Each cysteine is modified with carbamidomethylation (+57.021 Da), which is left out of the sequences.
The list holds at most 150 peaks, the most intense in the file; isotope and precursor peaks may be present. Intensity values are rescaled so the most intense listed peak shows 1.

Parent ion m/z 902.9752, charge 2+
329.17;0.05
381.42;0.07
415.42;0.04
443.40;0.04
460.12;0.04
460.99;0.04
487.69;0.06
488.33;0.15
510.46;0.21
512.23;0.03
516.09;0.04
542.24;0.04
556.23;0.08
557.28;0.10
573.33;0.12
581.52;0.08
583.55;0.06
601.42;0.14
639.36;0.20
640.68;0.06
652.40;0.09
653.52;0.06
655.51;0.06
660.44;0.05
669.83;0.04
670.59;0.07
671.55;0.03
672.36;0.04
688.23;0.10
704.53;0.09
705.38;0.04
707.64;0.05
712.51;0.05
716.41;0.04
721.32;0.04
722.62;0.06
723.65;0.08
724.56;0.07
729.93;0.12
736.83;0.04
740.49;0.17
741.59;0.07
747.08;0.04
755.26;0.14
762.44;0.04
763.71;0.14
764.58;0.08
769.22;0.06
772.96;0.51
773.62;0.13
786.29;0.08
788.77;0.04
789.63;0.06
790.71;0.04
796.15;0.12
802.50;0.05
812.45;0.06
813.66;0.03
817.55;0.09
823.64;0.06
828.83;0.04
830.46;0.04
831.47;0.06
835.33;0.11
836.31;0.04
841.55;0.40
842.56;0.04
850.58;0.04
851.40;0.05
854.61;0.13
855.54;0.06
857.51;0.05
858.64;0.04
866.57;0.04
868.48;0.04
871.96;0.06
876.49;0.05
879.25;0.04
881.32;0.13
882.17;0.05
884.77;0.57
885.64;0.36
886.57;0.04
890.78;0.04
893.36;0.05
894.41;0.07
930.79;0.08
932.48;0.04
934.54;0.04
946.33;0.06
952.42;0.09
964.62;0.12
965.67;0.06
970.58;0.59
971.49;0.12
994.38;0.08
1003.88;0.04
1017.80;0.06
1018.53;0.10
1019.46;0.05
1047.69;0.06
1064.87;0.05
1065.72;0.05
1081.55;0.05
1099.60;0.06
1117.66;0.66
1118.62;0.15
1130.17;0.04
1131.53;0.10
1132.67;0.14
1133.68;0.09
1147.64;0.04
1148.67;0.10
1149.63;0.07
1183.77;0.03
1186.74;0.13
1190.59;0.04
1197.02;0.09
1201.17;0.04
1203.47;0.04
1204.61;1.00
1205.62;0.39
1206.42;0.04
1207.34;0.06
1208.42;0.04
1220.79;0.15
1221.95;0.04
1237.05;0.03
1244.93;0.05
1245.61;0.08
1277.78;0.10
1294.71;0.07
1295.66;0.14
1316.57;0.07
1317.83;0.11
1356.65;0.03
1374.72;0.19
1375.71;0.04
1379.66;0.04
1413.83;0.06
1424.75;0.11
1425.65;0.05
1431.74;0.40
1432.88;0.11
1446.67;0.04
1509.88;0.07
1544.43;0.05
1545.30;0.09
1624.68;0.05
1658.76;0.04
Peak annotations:
mz,ion
573.33,y5
970.58,y9
1117.66,y10
1204.61,y11
1317.83,y12
488.33,b4
601.42,b5
688.23,b6
835.33,b7
510.46,b9 2+
556.23,y5-NH3
1186.74,y11-H2O
817.55,b7-H2O
660.44,a6
836.31,b7 iso1
971.49,y9 iso1
1205.62,y11 iso1
Peptide call: RAMELSFALVNGNNIR
Match confidence: firm, 99%
Other candidates: none
Precursor mass error: -3.1 ppm | Bonds covered: 6 of 15 | Neutral mass: 1803.936 Da | Order not shown by the fragments: R1-E4, A8-L9, V10-N11, G12-R16

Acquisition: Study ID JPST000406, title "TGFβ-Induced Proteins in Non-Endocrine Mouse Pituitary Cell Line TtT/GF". The sample was sourced from Mus musculus. Experimental condition: strain: TtT/GF; material: cultured cells; silac mix: vehicle (light) and TGFβ (heavy); fraction: fraction 3. The protein sample was treated with trypsin for digestion. Acquisition instrument: LTQ Orbitrap. Fragments were measured at unit resolution, so match them within 0.5 m/z.